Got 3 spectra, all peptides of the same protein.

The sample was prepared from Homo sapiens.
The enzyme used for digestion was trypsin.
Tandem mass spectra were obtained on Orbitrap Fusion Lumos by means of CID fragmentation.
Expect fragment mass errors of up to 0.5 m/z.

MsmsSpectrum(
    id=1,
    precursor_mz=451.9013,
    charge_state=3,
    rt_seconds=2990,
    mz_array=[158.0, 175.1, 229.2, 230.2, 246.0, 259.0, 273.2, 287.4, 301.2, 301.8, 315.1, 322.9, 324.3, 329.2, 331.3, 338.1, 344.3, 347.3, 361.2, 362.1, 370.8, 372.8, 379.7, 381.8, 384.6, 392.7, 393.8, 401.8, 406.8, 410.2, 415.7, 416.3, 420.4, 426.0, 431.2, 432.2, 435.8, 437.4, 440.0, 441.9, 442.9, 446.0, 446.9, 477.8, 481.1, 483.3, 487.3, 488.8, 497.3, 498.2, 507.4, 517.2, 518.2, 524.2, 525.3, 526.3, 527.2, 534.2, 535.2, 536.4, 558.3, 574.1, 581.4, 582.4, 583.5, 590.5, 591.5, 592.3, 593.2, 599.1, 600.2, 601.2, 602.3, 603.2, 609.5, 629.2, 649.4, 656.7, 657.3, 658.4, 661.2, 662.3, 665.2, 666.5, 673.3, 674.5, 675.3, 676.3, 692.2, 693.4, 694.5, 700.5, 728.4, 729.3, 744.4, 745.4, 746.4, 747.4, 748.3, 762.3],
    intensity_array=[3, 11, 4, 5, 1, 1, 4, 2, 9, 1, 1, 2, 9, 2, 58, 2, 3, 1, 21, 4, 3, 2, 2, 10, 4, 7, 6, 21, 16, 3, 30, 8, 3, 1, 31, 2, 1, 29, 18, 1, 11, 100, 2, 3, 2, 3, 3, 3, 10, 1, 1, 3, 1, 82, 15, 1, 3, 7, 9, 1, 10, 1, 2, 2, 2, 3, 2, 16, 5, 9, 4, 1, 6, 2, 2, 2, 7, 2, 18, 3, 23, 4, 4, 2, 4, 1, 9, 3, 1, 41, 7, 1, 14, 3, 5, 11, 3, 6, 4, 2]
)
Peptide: (tmt)-AFSGTHYWR
Certainty: 99%
Fragment matches:
y1-NH3	158.0
y1	175.1
a1	273.2
b1	301.2
y4²⁺	331.3
y2	361.2
y2 isotope	362.1
y5²⁺	381.8
b6-H2O²⁺	406.8
y6²⁺	410.2
b6²⁺	415.7
p-H2O³⁺	446.0
b7²⁺	497.3
y3	524.2
y3 isotope	525.3
y8²⁺	527.2
b3	535.2
b3 isotope	536.4
b4	592.3
b4 isotope	593.2
y4	661.2
y4 isotope	662.3
b5-H2O	675.3
b5-H2O isotope	676.3
b5	693.4
b5 isotope	694.5

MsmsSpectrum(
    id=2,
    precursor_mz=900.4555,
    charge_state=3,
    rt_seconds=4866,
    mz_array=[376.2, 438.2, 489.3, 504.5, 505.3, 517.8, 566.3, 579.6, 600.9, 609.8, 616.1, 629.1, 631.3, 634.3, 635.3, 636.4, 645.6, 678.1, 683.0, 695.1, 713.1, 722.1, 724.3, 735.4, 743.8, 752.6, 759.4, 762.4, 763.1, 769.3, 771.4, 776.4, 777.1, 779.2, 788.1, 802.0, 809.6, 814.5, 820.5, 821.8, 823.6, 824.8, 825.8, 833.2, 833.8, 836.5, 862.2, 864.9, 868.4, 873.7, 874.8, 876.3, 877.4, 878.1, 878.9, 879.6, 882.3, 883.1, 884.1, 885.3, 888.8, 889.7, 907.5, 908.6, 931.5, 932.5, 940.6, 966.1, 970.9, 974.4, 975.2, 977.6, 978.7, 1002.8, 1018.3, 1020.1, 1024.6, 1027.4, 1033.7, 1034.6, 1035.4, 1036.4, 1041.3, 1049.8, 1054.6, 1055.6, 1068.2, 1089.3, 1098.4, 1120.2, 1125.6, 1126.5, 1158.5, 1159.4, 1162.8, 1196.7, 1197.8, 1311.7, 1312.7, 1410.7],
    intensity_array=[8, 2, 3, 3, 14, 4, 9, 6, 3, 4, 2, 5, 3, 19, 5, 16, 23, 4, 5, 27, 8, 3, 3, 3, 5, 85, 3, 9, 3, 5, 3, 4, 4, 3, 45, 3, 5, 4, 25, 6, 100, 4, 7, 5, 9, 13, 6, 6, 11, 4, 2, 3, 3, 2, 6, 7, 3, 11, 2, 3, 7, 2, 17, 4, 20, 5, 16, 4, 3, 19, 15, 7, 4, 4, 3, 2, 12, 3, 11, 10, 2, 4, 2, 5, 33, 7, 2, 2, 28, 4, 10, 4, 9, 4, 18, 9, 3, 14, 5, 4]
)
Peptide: (tmt)-AHQWPQGPSAVDAAFSWEEK(tmt)
Certainty: 99%
Fragment matches:
y1	376.2
b2	438.2
y2	505.3
b3 or b8²⁺	566.3
y3	634.3
y3 isotope	635.3
b10-H2O²⁺	636.4
b10²⁺	645.6
b11²⁺	695.1
b4-NH3	735.4
b12²⁺	752.6
b13²⁺	788.1
y4	820.5
b14²⁺	823.6
y13²⁺	833.8
y5	907.5
y5 isotope	908.6
b16-H2O²⁺	931.5
b16²⁺	940.6
y16²⁺	974.4
b6	977.6
b6 isotope	978.7
b17-H2O²⁺	1024.6
b17²⁺	1033.7
y6	1054.6
y6 isotope	1055.6
b18²⁺	1098.4
y7	1125.6
y7 isotope	1126.5
b19²⁺	1162.8
y8	1196.7
y8 isotope	1197.8
y9	1311.7
y9 isotope	1312.7
y10	1410.7

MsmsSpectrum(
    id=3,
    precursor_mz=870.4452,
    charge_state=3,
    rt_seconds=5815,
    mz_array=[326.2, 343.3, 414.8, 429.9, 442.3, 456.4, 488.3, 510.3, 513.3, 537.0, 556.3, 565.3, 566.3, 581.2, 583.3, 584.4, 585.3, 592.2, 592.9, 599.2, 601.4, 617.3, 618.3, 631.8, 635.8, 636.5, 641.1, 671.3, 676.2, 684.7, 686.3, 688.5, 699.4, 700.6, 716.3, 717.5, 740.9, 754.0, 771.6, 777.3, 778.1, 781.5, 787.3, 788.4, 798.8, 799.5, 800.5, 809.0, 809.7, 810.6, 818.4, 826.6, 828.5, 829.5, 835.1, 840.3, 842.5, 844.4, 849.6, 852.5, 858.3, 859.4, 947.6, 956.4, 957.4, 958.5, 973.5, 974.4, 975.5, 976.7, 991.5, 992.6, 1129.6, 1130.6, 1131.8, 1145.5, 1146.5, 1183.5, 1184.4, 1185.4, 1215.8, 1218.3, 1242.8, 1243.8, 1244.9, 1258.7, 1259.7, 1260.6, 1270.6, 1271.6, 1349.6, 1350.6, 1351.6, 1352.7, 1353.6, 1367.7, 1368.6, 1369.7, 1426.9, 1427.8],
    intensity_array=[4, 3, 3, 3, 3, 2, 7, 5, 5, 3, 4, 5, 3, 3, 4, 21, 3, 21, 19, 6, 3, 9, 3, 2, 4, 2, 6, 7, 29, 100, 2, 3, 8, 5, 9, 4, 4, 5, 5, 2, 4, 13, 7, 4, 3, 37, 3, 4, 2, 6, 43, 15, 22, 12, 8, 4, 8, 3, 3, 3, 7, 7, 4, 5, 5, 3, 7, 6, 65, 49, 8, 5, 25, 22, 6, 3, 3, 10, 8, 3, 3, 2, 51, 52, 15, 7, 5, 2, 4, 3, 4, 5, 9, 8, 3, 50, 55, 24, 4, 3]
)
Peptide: (tmt)-LLQDEFPGIPSPLDAAVEC(cam)H(ox)R
Certainty: 85%
Fragment matches:
b1	343.3
b2	456.4
b3	584.4
b3 isotope	585.3
y10²⁺	592.2
y4-H2O	599.2
y4	617.3
y4 isotope	618.3
y11²⁺	635.8
y18³⁺	676.2
y12²⁺	684.7
b4	699.4
y5	716.3
y5 isotope	717.5
y13²⁺	740.9
y6	787.3
y6 isotope	788.4
y15²⁺	818.4
b5	828.5
b5 isotope	829.5
y7	858.3
y8	973.5
y8 isotope	974.4
b6	975.5
b6 isotope	976.7
b8	1129.6
b8 isotope	1130.6
y10	1183.5
y10 isotope	1184.4
b9	1242.8
y11	1270.6
y11 isotope	1271.6
y12	1367.7
b11	1426.9
b11 isotope	1427.8

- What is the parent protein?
  Hemopexin (HPX, P02790).

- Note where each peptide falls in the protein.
  LLQDEFPGIPSPLDAAVECHR (131-151), AFSGTHYWR (276-284), AHQWPQGPSAVDAAFSWEEK (298-317).

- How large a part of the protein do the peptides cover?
  50 of 462 residues (11%).